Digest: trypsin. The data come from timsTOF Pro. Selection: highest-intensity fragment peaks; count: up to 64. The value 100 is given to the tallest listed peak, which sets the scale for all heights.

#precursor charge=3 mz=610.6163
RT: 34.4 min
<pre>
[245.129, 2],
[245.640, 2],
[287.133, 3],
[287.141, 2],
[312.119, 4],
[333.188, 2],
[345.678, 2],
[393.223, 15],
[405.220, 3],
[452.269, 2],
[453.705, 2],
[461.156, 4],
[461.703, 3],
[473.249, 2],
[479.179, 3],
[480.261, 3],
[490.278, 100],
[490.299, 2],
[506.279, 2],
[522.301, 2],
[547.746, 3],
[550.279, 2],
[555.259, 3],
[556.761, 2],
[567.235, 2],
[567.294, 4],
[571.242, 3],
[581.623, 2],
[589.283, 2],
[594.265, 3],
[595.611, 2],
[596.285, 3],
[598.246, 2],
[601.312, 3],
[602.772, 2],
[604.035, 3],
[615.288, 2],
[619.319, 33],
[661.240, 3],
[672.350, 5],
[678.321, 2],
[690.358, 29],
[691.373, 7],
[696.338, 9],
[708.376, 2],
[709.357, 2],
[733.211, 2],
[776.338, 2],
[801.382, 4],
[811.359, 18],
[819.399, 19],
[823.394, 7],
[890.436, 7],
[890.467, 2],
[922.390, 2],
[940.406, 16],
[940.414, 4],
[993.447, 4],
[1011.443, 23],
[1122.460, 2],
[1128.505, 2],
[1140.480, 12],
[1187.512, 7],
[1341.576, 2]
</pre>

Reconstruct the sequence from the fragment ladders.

From precursor m/z 610.6163 and charge 3+, the neutral mass comes to 1828.827 Da.

y series read C-terminus first; origin at water plus a proton (19.018):
y 393.223: +374.205 = a gap, left open
y 490.278: +97.055 = P
y 619.319: +129.041 = E
y 690.358: +71.039 = A
y 819.399: +129.041 = E
y 890.436: +71.037 = A
From: last y ion; to: whole peptide (MH+); difference: 939.40 = a gap, left open

b fragments, read from the N-terminus, starting with one proton (1.007):
b 333.188: +332.181 = a gap, left open
b 480.261: +147.073 = F
b 567.294: +87.033 = S
b 696.338: +129.044 = E
b 811.359: +115.021 = D
b 940.406: +129.047 = E
b 1011.443: +71.037 = A
b 1140.480: +129.037 = E

So far the sequence reads <332.181>FSEDEAEAEP<374.205>, with masses in place of the unread parts.

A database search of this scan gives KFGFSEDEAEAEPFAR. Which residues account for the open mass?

332.181: KFG, 332.185 by calculation
374.205: FAR, 374.207 by calculation
The whole peptide comes to 1828.827 Da, against 1828.827 measured.

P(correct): 99%
Peak annotations:
490.28: y4
619.32: y5
690.36: y6
1011.44: b9
819.40: y7
811.36: b7
940.41: b8
393.22: y3
1140.48: b10
696.34: b6
890.44: y8
672.35: y6-H2O
993.45: b9-H2O
567.29: b5
801.38: y7-H2O
601.31: y5-H2O
479.18: internal FSED
461.70: b8-H2O^2
480.26: b4
678.32: b6-H2O
922.39: b8-H2O
452.27: a4
245.64: y4^2
245.13: internal PF
333.19: b3
345.68: y6^2
1122.46: b10-H2O
473.25: y4-NH3